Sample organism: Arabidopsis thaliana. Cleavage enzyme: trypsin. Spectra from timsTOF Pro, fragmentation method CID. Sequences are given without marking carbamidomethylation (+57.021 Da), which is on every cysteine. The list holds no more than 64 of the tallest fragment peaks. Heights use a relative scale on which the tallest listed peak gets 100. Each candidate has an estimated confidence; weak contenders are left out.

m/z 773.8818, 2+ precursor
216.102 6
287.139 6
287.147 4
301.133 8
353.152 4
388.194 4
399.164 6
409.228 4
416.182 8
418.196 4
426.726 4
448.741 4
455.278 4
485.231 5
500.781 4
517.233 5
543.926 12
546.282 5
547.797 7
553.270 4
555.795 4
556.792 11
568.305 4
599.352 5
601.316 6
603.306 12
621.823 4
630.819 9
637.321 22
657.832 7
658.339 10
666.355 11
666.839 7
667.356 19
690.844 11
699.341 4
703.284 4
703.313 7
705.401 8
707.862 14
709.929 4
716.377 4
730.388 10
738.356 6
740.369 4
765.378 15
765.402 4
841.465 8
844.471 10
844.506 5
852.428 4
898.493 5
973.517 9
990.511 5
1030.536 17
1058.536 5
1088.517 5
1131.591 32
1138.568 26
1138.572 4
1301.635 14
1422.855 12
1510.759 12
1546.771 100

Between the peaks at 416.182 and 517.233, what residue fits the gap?
The spacing of 101.051 matches threonine (T), whose residue mass is 101.048.

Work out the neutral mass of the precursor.
That works out to 1545.749 Da: (m/z − 1.00728) × 2.

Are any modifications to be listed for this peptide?
No, there is none to report.

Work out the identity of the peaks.
546.282 (y_4), 603.306 (y_5 +G), 844.471 (y_7 +IK), 973.517 (y_8 +E), 1030.536 (y_9 +G), 1131.591 (y_10 +T), 630.819 (y_11++ +E), 216.102 (b_2 +SQ), 287.139 (b_3 +A), 416.182 (b_4 +E), 517.233 (b_5 +T), 703.284 (b_7 +GE), 1138.568 (b_11), 1301.635 (b_12 +Y), 707.862 (b_13++ +L), 621.823 (y_11-H2O++), 657.832 (y_12-NH3++), 699.341 (b_13-NH3++), 765.378 (prec-NH3++), 1546.771 (prec), 658.339 (y_12-NH3++ M+1)

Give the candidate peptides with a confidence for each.
* SQAETGEIKGHYLN (0.98)

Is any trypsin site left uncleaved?
1, on the C-terminal side of K9.

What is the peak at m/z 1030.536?
The ion at m/z 1030.536 is y_9, corresponding to the last 9 residues (GEIKGHYLN), charge 1+.

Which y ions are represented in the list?
y4, y5, y7, y8, y9, y10 and y11.